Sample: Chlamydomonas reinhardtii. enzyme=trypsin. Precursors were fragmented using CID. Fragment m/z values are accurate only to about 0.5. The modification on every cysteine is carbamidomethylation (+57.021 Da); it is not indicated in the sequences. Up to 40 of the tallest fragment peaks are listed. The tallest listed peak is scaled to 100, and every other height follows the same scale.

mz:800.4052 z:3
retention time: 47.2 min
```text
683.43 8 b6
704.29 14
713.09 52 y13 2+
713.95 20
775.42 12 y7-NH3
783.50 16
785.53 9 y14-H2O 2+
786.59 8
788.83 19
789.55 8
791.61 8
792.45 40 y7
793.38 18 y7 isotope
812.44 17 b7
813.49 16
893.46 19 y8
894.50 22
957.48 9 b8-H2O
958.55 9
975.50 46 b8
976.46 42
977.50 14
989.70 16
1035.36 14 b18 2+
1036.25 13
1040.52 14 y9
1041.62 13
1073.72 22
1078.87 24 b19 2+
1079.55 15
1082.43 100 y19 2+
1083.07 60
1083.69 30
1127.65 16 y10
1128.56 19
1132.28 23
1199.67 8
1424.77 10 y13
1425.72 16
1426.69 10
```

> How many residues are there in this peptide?
Number of residues: 21.

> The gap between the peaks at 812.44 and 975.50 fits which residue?
Gap: 163.06 | Match: tyrosine (Y) | Residue mass: 163.06

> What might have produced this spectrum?
HVSVFLEYPEASFTPNHLSPK
Certainty: 0.99